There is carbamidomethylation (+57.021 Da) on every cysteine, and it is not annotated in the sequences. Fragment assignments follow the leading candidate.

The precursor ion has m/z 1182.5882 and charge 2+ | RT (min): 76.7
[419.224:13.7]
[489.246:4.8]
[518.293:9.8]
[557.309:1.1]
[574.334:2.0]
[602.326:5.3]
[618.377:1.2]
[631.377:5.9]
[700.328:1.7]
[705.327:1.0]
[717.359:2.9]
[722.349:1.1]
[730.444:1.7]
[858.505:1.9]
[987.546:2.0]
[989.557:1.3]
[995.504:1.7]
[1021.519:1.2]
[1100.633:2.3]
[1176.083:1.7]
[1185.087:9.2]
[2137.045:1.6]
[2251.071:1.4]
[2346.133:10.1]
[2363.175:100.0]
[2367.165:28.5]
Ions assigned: 2363.175 is precursor, 419.224 is y4, 518.293 is y5, 631.377 is y6, 602.326 is b5, 489.246 is b4, 717.359 is b6, 1100.633 is y10, 574.334 is a5, 987.546 is y9, 858.505 is y8, 730.444 is y7, 700.328 is b6-17
Best hit: INFNIDSDSQELEQVIVTGNK at M+1 (tentative, 60%) / INFNIDSDSQ[+0.9840]ELEQVIVTGNK (speculative, 30%)
The 1 Da shift has two readings: isotope or deamidation.
From protein: Outer membrane receptor proteins, mostly Fe transport (SAMN05444388_103133, A0A1M5KNR4)

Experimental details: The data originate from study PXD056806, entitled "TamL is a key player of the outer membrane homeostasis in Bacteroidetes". This one is from Flavobacterium johnsoniae. Sample conditions: medium: CYE medium. The digesting enzyme was trypsin. The instrument used was timsTOF Pro.